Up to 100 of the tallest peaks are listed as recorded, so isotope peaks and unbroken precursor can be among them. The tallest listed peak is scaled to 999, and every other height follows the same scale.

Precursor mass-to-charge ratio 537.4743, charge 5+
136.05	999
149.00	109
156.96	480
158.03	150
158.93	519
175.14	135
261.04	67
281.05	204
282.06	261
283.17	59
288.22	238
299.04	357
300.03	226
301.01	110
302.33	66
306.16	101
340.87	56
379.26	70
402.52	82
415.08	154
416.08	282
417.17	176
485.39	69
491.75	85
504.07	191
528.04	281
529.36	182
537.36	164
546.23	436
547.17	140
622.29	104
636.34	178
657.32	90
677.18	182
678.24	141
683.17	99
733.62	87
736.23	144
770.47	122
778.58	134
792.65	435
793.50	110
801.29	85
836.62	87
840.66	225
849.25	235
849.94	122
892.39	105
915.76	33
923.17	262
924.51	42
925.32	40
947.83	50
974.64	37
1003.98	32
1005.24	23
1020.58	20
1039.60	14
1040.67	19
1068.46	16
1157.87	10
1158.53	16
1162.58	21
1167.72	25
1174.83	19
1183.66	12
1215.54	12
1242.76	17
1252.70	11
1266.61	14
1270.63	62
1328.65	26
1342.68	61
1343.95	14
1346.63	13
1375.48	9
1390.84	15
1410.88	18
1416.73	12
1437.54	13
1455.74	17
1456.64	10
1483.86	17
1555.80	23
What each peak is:
y1 175.14
y2 288.22
y4 546.23
y5 677.18
y10 1342.68
b8 892.39
b9 1020.58
b11 1270.63
b13++ 736.23
b14++ 792.65
b15++ 849.25
b17++ 1003.98
y1-H2O 156.96
y4-NH3 529.36
imm. Y 136.05
y4 isotope 547.17
Best hit: KSADDFIDKHIAELIFYMEELR
Match probability: 99%
Modified residues: none | Formula: C122H187N29O37S | Mass error: -0.5 ppm | Share of listed intensity explained: 38% | Backbone bonds with an ion: 11 of 21 | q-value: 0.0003 | Order taken from the database: K1-D8, H10-I11, F16-Y17

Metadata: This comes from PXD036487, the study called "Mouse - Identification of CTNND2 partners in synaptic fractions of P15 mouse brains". Organism of origin: Mus musculus. The study seeks binding partners of the synaptic protein CTNND2 (delta-catenin) in developing synapses. Synaptic membrane fractions from postnatal day 15 mouse brains were immunoprecipitated with an anti-CTNND2 antibody or control rabbit IgG, and the bound proteins were identified by LC-MS/MS. The peptides come from proteins digested with trypsin. Which instrument and fragmentation? Orbitrap Fusion and HCD. Fragment tolerance: 0.5 m/z.